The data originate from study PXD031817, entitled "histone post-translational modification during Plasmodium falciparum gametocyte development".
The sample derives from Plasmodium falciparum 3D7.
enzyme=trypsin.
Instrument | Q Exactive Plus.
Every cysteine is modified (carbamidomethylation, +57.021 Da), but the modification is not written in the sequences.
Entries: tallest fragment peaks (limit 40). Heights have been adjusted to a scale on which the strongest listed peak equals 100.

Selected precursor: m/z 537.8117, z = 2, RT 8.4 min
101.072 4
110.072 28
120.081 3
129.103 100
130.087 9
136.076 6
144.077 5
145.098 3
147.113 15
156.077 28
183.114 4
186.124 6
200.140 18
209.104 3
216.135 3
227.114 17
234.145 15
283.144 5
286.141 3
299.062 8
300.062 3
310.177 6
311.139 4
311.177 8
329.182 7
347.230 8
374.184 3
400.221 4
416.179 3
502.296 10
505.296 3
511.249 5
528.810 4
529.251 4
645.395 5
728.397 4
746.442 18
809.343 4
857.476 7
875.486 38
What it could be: {"AKETANIISK": "99%"}
Modified residues: none | Molecular formula: C46H83N13O16 | Monoisotopic mass: 1073.6081 Da | Error: +0.7 ppm | Share of listed intensity explained: 63% | Cleavages seen: 7 of 9 | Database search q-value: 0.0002 | Source protein: Serine/threonine-protein phosphatase PGAM5, mitochondrial (PF3D7_0413500, Q8I1V2) | Measured neutral mass: 1073.609 Da
Fragment ions: 129.10 -> y1-H2O; 130.09 -> y1-NH3; 147.11 -> y1; 183.11 -> b2-NH3; 200.14 -> b2; 216.14 -> y2-H2O; 234.15 -> y2; 329.18 -> b3; 347.23 -> y3; 400.22 -> internal TANI; 416.18 -> internal ETAN; 502.30 -> y9++; 528.81 -> precursor-H2O++; 645.40 -> y6; 728.40 -> b7; 746.44 -> y7; 857.48 -> y8-H2O; 875.49 -> y8